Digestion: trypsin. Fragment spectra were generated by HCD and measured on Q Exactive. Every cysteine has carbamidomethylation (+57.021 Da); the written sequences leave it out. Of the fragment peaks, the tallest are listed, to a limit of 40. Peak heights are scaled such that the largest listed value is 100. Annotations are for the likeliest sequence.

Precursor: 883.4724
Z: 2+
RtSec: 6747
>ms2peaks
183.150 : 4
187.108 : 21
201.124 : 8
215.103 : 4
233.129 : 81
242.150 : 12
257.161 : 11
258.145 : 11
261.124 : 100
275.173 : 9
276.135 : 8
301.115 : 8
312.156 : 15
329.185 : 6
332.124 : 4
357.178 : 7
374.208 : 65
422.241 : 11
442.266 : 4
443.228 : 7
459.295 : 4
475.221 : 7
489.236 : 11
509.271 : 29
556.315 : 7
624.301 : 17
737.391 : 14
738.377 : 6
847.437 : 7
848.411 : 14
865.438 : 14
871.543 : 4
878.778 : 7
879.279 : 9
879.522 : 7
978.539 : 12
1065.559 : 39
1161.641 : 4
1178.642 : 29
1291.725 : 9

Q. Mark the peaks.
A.
mz,ion
275.173,y(2) +QK
422.241,y(3) +F
509.271,y(4) +S
624.301,y(5) +D
737.391,y(6) +L
865.438,y(7) +Q
978.539,y(8) +I
1065.559,y(9) +S
1178.642,y(10) +L
1291.725,y(11) +L
215.103,b(2) +DV
312.156,b(3) +P
475.221,b(4) +Y
257.161,y(2)-H2O
258.145,y(2)-NH3
847.437,y(7)-H2O
848.411,y(7)-NH3
187.108,a(2)
201.124,internal-LS
233.129,internal-PY-CO
242.150,internal-IQ
261.124,internal-PY
276.135,internal-FQ
329.185,internal-SIQ
357.178,internal-QLD
374.208,internal-PYL
442.266,internal-LSIQ

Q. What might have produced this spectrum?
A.
1) DVPYLLSIQLDSFQK (99%)